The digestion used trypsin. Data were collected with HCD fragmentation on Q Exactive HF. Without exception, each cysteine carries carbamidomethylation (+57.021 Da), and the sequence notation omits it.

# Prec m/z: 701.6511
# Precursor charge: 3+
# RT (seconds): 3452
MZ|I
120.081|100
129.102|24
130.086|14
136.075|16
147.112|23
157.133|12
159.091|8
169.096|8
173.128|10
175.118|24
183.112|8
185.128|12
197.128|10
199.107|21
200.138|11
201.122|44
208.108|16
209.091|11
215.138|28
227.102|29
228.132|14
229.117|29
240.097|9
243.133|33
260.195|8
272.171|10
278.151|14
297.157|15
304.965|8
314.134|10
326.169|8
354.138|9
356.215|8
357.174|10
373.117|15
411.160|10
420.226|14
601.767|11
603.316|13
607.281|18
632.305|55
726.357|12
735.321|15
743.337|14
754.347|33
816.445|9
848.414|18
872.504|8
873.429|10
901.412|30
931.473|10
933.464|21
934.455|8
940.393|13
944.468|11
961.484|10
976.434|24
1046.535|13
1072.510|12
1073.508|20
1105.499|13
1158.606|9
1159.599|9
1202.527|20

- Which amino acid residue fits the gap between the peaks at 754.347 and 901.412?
  The match is phenylalanine (F): gap 147.065, residue mass 147.068.

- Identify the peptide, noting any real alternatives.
  SEHGPVFFPESEQPDCLK (confidence 0.99)

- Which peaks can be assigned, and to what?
  y1 147.112 | y2 260.195 | y3 420.226 | y5 632.305 | y8 976.434 | y10 1202.527 | y10++ 601.767 | b3 354.138 | b4 411.160 | b6 607.281 | b7 754.347 | b8 901.412 | y1-H2O 129.102 | y1-NH3 130.086 | y6-NH3 743.337 | a7 726.357 | int(PES) 314.134 | int(PDC) 373.117 | immonium F 120.081

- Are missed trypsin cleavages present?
  No.